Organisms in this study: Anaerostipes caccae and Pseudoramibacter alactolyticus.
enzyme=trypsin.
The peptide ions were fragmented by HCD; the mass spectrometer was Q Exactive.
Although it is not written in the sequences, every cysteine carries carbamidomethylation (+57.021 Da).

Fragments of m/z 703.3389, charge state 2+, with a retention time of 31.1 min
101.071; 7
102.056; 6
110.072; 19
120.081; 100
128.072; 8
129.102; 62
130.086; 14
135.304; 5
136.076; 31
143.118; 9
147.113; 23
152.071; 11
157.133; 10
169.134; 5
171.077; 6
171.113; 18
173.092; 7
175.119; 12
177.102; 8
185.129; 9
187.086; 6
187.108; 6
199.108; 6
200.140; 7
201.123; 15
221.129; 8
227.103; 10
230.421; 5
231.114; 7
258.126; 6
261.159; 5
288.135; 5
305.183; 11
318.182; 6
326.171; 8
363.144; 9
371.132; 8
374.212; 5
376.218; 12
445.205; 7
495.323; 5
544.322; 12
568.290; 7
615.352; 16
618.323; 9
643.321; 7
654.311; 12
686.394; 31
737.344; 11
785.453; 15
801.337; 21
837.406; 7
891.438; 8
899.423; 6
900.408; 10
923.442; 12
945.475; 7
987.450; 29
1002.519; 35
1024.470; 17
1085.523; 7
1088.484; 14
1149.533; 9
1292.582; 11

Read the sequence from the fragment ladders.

Given a precursor m/z of 703.3389 and a charge of 2+, the neutral mass equals 1404.663 Da.

We read the y series from the C-terminus, starting from water plus a proton (19.018):
y1 147.113: +128.095 = K
y3 305.183: +158.070 = a mass that would fit A + S, or G + T
y4 376.218: +71.035 = A
y6 654.311: +278.093 = a mass that would fit D + Y, or F + M, or M + M(+15.99)
y7 801.337: +147.026 = M(+15.99)
y8 900.408: +99.071 = V
y9 987.450: +87.042 = S
y10 1088.484: +101.034 = T
y12 1292.582: +204.098 = a mass that would fit F + G
Step from the last y ion to MH+: 113.09 = L/I

b ions, from the N-terminus, starting at a proton (1.007):
b2 171.113: +170.106 = a mass that would fit A + V, or G + L/I
b3 318.182: +147.069 = F

Across the two ladders, b 171.113 to the complement of y 1292.582: 57.02 = G

So far the sequence reads LGFTSVM(+15.99)<gap 278.093>A<gap 158.070>K, with masses in place of the unread parts. L is written for L/I.

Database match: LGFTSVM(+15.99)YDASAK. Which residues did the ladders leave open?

278.093 = YD (calculated 278.090)
158.070 = SA (calculated 158.069)
Whole peptide: calculated 1404.660 Da, measured 1404.663.

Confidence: 99%
Ions assigned: {"120.081": "imm(F)", "129.102": "y1-H2O+", "130.086": "y1-NH3+", "136.076": "imm(Y)", "143.118": "a2+", "147.113": "y1+", "171.113": "b2+", "200.140": "y2-H2O+", "201.123": "y2-NH3+", "305.183": "y3+", "318.182": "b3+", "376.218": "y4+", "654.311": "y6+", "737.344": "y7-CH4SO+", "801.337": "y7+", "900.408": "y8+", "923.442": "y9-CH4SO+", "987.450": "y9+", "1088.484": "y10+", "1292.582": "y12+"}
Likely also present: AWM(+15.99)GCVAAGIAQR (2+), giving y1+ 175.119, b2+ 258.126, y3+ 374.212, y5+ 544.322, y7+ 686.394, y10+ 1002.519